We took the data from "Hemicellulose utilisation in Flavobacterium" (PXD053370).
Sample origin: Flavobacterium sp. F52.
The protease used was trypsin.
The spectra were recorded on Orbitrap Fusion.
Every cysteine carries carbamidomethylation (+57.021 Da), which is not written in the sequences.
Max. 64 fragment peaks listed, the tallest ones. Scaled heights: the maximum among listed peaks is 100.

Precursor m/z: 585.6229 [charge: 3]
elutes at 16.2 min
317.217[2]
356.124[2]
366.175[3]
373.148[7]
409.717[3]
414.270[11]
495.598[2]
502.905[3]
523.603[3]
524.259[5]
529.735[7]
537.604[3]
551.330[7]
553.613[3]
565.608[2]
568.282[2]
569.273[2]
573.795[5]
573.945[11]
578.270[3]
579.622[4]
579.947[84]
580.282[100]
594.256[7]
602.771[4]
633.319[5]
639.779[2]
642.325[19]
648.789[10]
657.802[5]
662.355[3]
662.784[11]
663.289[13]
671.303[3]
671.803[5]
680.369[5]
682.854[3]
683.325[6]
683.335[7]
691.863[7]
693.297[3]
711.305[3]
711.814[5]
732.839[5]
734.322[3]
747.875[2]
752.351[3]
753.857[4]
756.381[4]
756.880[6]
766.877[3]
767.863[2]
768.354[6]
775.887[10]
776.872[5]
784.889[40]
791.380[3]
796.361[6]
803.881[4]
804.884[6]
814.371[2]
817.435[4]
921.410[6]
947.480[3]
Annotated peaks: [(317.22, "y(3)"), (414.27, "y(4)"), (551.33, "y(5)"), (680.37, "y(6)"), (817.44, "y(7)"), (573.80, "y(10)++"), (642.33, "y(11)++"), (691.86, "y(12)++"), (756.38, "y(13)++"), (784.89, "y(14)++"), (373.15, "b(3)"), (602.77, "b(10)++"), (671.30, "b(11)++"), (804.88, "b(14)++"), (662.36, "y(6)-H2O"), (633.32, "y(11)-H2O++"), (682.85, "y(12)-H2O++"), (747.88, "y(13)-NH3++"), (775.89, "y(14)-H2O++"), (791.38, "b(7)-H2O"), (579.62, "p-H2O+++"), (579.95, "p-NH3+++"), (366.18, "int EVH"), (580.28, "p-NH3+++ isotope"), (671.80, "b(11)++ isotope"), (756.88, "y(13)++ isotope")]
Matches: {"WGEVHTVEHEHPLGK": "firm"}
Backbone bonds with an ion: 11 of 14 | Neutral mass: 1753.847 Da | Order not shown by the fragments: T6-E8, L13-G14